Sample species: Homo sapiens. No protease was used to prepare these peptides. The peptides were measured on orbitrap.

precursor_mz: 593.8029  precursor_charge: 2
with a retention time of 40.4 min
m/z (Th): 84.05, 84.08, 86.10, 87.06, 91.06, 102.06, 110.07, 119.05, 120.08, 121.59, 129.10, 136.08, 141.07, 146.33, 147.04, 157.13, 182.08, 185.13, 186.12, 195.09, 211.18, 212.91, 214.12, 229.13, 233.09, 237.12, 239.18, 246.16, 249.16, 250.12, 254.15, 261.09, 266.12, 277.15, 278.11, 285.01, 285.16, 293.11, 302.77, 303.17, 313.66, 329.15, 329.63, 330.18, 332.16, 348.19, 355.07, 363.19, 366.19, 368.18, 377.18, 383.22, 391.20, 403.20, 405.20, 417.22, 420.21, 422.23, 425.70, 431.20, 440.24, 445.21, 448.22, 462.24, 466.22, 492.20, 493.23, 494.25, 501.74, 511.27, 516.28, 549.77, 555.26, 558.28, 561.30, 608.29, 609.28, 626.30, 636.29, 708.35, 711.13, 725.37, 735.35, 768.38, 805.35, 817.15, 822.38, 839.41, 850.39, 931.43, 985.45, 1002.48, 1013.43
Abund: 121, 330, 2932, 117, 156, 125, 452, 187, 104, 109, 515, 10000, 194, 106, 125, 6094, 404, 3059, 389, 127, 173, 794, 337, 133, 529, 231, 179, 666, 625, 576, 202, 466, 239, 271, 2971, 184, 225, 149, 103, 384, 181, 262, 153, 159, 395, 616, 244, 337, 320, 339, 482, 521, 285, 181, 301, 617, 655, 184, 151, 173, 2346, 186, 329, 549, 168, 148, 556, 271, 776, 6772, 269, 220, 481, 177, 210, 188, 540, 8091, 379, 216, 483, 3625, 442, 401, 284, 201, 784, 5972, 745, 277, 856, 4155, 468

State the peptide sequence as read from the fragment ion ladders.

The precursor ion at m/z 593.8029 carries charge 2+, so its neutral mass is 1185.591 Da.

Reading the y ions from the C-terminus, with water plus a proton (19.018) as the start:
y2 246.16: +227.14 = tentatively A + R, or L/I + N, or Q + V, order unknown
y3 383.22: +137.06 = H
y4 440.24: +57.02 = G
y5 511.27: +71.03 = A
y6 626.30: +115.03 = D
y7 725.37: +99.07 = V
y8 839.41: +114.04 = N
y9 1002.48: +163.07 = Y
Subtracting the last y ion from MH+: 184.12 = tentatively A + L/I, order unknown

We read the b series from the N-terminus, starting from a proton (1.007):
b2 185.13: +184.12 = tentatively A + L/I, order unknown
b3 348.19: +163.06 = Y
b4 462.24: +114.05 = N
b5 561.30: +99.06 = V

Together the steps give [gap 184.12]YNVDAGH[gap 227.14], with each open stretch written as its mass.

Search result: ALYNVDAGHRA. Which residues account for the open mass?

AL accounts for the 184.12 gap (calc. 184.121).
RA accounts for the 227.14 gap (calc. 227.138).
Peptide mass: 1185.589 Da (calculated).

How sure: confident, 99%
Peaks accounted for: 86.10 L/I immonium | 87.06 N immonium | 110.07 H immonium | 136.08 Y immonium | 157.13 a2 | 185.13 b2 | 186.12 internal NV-CO | 195.09 internal GH | 214.12 internal NV | 229.13 y2-NH3 | 246.16 y2 | 249.16 internal LY-CO | 250.12 internal YN-CO | 266.12 internal AGH | 277.15 internal LY | 278.11 internal YN | 313.66 y6^2 | 329.15 internal NVD | 330.18 b3-H2O | 348.19 b3 | 363.19 y7^2 | 366.19 y3-NH3 | 377.18 internal YNV | 383.22 y3 | 391.20 internal LYN | 420.21 y8^2 | 422.23 y4-H2O | 440.24 y4 | 445.21 b4-NH3 | 462.24 b4 | 493.23 y9-NH3^2 | 494.25 y5-NH3 | 501.74 y9^2 | 511.27 y5 | 549.77 y10-NH3^2 | 558.28 y10^2 | 561.30 b5 | 608.29 y6-H2O | 609.28 y6-NH3 | 626.30 y6 | 708.35 y7-NH3 | 725.37 y7 | 822.38 y8-NH3 | 839.41 y8 | 985.45 y9-NH3 | 1002.48 y9